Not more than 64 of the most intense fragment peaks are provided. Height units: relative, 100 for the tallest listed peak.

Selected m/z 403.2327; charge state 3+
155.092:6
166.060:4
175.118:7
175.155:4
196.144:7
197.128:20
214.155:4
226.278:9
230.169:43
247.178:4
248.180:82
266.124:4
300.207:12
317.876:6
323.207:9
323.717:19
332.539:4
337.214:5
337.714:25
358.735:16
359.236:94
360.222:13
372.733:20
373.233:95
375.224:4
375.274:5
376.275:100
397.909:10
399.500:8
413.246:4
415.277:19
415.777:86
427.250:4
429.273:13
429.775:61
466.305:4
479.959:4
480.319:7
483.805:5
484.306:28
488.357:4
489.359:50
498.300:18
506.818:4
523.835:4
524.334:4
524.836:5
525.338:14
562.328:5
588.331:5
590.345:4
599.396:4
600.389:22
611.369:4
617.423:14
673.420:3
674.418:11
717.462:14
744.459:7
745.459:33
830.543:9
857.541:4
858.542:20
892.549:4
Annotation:
mz,ion
376.28,y1
489.36,y2
717.46,y4
359.24,y4^2+
830.54,y5
415.78,y5^2+
466.31,y6^2+
230.17,cleaved tag
Possible sequences: {"[Acetyl]-M[Oxidation]STLLDIK[TMT6plex]": "75%"}
Observed mass: 1206.676 Da

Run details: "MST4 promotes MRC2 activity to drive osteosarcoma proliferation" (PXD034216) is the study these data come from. Organism(s): Homo sapiens. Recorded for this sample: strain: SaOS-2; material: osteosarcoma cells; tmt mix: MST4 overexpression and empty vector control, three replicates each. Proteins were cut into peptides with trypsin. Which instrument and fragmentation? Orbitrap Fusion and HCD.